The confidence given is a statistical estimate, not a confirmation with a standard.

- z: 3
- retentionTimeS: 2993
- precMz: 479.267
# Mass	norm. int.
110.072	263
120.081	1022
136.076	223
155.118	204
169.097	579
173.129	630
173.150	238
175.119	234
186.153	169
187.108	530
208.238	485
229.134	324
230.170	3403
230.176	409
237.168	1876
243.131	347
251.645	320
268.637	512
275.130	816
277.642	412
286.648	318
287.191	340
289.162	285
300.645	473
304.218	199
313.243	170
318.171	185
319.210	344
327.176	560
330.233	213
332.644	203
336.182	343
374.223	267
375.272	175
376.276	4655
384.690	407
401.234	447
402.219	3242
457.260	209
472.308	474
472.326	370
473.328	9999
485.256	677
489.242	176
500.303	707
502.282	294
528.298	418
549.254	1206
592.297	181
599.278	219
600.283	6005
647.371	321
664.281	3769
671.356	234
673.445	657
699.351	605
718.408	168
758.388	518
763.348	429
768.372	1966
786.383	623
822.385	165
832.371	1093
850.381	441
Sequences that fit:
* (tmt)-GDM(ox)DVSLPK(tmt)	firm
Chemical formula: C56[13C]8H108N12[15N]2O20S; Monoisotopic mass: 1434.7794 Da; Measured neutral mass: 1434.779 Da
Fragment matches:
y1: 376.276
y2: 473.328
y2++: 237.168
y4: 673.445
b1: 287.191
b2: 402.219
b3: 549.254
b4: 664.281
b5: 763.348
b6: 850.381
b3-CH4SO: 485.256
b4-CH4SO: 600.283
b5-CH4SO: 699.351
b6-CH4SO: 786.383
b6-H2O: 832.371
a2: 374.223
a6: 822.385
int VS-H2O: 169.097
int VS: 187.108
tag ion: 230.170

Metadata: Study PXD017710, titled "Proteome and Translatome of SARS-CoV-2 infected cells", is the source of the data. Sample organism: Homo sapiens. Proteolysis: trypsin. Fragmentation by HCD; spectra measured on Q Exactive HF.